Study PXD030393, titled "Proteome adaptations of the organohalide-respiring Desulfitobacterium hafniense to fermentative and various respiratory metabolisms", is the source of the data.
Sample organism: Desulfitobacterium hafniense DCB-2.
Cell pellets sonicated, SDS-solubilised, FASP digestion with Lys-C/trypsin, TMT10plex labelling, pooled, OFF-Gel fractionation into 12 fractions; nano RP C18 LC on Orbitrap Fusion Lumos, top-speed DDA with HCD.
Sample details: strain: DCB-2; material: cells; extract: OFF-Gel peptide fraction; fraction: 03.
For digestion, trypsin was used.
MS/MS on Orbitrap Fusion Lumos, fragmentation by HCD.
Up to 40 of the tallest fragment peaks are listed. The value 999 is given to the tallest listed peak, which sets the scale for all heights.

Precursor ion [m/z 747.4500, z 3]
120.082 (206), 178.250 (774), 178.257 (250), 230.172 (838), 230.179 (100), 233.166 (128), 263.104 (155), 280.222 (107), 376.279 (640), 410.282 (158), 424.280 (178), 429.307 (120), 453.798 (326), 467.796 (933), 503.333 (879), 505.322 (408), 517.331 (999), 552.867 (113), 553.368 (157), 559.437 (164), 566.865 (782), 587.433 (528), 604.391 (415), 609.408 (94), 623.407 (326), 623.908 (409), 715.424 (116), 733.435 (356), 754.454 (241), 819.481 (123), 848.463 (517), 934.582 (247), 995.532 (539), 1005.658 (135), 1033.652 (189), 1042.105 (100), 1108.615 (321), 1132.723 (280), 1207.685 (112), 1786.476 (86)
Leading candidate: (tmt)-K(tmt)PYSVVLFDEVEK(tmt)
Certainty: very high, 99%
Other possibilities: -
Chemical formula: C97[13C]12H173N18[15N]3O28 | Calculated monoisotopic mass: 2239.3073 Da | Precursor error: +9.3 ppm | Matched intensity: 74% | Precursor neutral mass: 2239.328 Da | Stretches of unproven order: P2-Y3
Assignments: y1 = 376.279 | y2 = 505.322 | y3 = 604.391 | y4 = 733.435 | y5 = 848.463 | y6 = 995.532 | y7 = 1108.615 | y8 = 1207.685 | b1 = 587.433 | b3++ = 424.280 | b4 = 934.582 | b4++ = 467.796 | b5 = 1033.652 | b5++ = 517.331 | b6 = 1132.723 | b6++ = 566.865 | b7++ = 623.407 | b9++ = 754.454 | y4-H2O = 715.424 | a1 = 559.437 | a5 = 1005.658 | int(FD) = 263.104 | Imm-F = 120.082 | whole tag = 230.172 | b7++ M+1 = 623.908